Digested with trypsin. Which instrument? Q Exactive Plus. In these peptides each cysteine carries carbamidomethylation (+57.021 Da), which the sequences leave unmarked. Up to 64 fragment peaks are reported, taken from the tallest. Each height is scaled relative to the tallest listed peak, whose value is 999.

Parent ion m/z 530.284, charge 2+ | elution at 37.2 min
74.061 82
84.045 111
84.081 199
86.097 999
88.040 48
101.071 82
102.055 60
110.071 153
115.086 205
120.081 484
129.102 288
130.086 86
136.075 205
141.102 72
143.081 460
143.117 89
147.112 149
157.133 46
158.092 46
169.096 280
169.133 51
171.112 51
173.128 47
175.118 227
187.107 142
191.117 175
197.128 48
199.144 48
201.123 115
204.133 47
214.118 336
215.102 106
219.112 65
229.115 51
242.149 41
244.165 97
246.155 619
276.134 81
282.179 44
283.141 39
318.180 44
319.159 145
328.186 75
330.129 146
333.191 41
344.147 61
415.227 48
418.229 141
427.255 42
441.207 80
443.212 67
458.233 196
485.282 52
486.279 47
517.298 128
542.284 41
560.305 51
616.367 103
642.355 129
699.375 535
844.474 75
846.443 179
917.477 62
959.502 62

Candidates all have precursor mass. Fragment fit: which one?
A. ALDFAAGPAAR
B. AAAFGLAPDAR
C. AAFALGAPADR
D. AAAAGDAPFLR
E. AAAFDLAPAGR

It is B, AAAFGLAPDAR. How many b and y ions match? 2 for A, 9 for B, 5 for C, 5 for D and 6 for E.

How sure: 99%
Ion assignments:
Imm-L/I 86.097
y2 246.155
b8 699.375
Imm-F 120.081
b2 143.081
b3 214.118
int. AP 169.096
y1 175.118
a2 115.086
y4 458.233
y8 846.443
int. AF-CO 191.117
y6 642.355
int. GL-CO 143.117
int. AFG 276.134
y4-NH3 441.207
int. AP-CO 141.102
int. AF 219.112
y9 917.477
int. GL 171.112
Imm-D 88.040
y1-NH3 158.092
int. FGL 318.180
int. LAP 282.179
int. GLA 242.149